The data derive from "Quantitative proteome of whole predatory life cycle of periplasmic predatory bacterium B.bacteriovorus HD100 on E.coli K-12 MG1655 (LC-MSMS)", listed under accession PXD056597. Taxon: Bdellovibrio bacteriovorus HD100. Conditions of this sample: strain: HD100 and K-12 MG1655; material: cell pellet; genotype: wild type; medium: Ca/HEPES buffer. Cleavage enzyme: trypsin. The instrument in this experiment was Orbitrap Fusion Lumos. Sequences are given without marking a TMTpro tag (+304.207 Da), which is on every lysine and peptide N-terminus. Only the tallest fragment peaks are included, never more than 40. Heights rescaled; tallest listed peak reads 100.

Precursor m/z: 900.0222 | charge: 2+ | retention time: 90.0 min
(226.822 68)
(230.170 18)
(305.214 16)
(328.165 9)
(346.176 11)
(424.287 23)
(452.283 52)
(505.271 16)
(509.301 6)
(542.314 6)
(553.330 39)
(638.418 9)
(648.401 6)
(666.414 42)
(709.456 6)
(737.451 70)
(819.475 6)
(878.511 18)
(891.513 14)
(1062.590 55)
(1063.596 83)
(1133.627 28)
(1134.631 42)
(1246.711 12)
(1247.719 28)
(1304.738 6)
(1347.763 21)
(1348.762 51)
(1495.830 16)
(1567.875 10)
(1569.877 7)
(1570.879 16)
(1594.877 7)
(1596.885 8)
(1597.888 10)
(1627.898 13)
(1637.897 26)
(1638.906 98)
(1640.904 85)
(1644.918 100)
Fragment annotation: y5 at 505.27 | y10 at 1062.59 | y11 +A at 1133.63 | y12 +L at 1246.71 | y13 +T at 1347.76 | b1 +F at 452.28 | b2 +T at 553.33 | b3 +L at 666.41 | b4 +A at 737.45 | b3-H2O at 648.40 | a1 at 424.29 | a3 at 638.42 | a4 at 709.46 | precursor-NH3²⁺ at 891.51 | int. PFT-H2O at 328.17 | int. PFT at 346.18 | tag ion at 305.21
Hits:
- FTLAPFTLVGATTR [90%]
Modifications: only the fixed ones | Elemental formula: C78[13C]7H136N18[15N]2O22 | Monoisotopic mass: 1798.0314 Da | Error: -0.8 ppm | Bond coverage: 5 of 13 | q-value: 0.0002 | Protein match: Holliday junction branch migration complex subunit RuvB (ruvB, P61529) | Organism: Bdellovibrio bacteriovorus | Precursor neutral mass: 1798.030 Da | Order not fixed by the main ion series: P5-V9, G10-R14